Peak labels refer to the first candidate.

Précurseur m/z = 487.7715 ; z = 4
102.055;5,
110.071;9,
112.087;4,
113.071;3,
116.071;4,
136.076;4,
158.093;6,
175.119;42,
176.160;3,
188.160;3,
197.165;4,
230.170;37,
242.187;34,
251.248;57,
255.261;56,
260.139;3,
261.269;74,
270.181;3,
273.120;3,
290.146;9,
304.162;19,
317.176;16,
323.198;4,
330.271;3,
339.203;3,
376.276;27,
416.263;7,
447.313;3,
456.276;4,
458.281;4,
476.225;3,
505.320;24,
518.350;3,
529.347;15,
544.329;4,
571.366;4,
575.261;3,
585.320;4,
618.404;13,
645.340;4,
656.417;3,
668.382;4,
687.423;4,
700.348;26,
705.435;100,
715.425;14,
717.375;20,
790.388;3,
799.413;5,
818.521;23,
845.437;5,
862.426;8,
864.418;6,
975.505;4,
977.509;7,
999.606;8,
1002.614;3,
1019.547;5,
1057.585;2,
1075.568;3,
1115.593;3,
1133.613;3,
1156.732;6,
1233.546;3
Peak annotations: 102.055 = E immonium; 112.087 = R-17 immonium; 158.093 = y1-17; 175.119 = y1; 230.170 = whole tag; 273.120 = y2-17; 290.146 = y2; 456.276 = b2-17; 476.225 = y3; 585.320 = b3-17; 700.348 = b4-17; 717.375 = b4; 799.413 = b5-17; 1019.547 = y6; 1115.593 = b8
Best candidate: (+229.16)-RSEDVLGEK(+229.16)WDR
Probability correct: 99%
Modified residues: a TMT 6/10/11-plex tag on the N-terminus and a TMT 6/10/11-plex tag on K9
Chemical formula: C79[13C]8H140N22[15N]2O26
Calculated monoisotopic mass: 1947.0580 Da
Intensity explained: 22%
Bond coverage: 6 of 11
Neutral mass: 1947.057 Da

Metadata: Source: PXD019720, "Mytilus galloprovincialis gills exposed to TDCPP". The sample was obtained from Mytilus galloprovincialis. Protein digestion was performed with trypsin. Acquired on LTQ Orbitrap Elite.